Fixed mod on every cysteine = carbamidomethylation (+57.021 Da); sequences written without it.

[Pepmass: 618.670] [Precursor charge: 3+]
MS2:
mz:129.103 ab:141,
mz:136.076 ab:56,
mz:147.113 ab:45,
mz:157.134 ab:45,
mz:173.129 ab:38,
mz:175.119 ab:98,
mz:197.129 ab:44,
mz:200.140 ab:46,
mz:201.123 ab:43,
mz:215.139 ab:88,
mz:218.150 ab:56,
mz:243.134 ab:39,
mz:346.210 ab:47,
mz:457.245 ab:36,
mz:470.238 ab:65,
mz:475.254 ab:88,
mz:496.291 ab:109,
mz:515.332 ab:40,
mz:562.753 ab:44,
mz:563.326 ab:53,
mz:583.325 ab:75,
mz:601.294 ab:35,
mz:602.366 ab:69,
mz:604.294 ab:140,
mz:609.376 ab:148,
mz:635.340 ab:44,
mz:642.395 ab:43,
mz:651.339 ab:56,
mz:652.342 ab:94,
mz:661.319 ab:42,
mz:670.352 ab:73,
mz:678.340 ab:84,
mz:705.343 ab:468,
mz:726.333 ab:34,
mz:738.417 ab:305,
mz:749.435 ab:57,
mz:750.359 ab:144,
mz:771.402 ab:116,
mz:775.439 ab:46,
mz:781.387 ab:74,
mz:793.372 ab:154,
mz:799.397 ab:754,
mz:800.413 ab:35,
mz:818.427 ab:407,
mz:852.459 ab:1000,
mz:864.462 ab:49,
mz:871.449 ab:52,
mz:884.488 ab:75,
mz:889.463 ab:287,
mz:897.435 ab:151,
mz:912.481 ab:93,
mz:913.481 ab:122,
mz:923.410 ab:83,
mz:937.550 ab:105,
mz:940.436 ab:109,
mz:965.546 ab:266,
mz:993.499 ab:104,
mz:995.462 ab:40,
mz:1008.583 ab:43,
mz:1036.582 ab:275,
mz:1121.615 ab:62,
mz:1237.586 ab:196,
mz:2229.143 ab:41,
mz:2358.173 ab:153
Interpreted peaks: 129.103: y1-H2O, 147.113: y1, 197.129: int. LT-H2O, 200.140: y2-H2O, 201.123: y2-NH3, 215.139: int. LT, 218.150: y2, 243.134: int. EL, 346.210: y3, 457.245: y4-H2O, 475.254: y4, 496.291: b4, 604.294: y5, 609.376: b5, 705.343: y6, 738.417: b6, 800.413: y7-H2O, 818.427: y7, 852.459: b7, 871.449: y8-H2O, 889.463: y8, 937.550: a8, 965.546: b8, 1008.583: a9, 1036.582: b9
Candidates, best first:
  RPELLENLALTEEQAK - 0.99
Intensity explained: 54%; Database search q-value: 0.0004; Protein: tRNA (guanine-N(1)-)-methyltransferase (trmD, A0A330GBC2)

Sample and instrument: Species: Enterobacter cloacae. The peptides come from proteins digested with trypsin. The experiment used Q Exactive Plus as its mass spectrometer. Where isotope peaks gave a fragment's charge, it was converted to its singly charged m/z.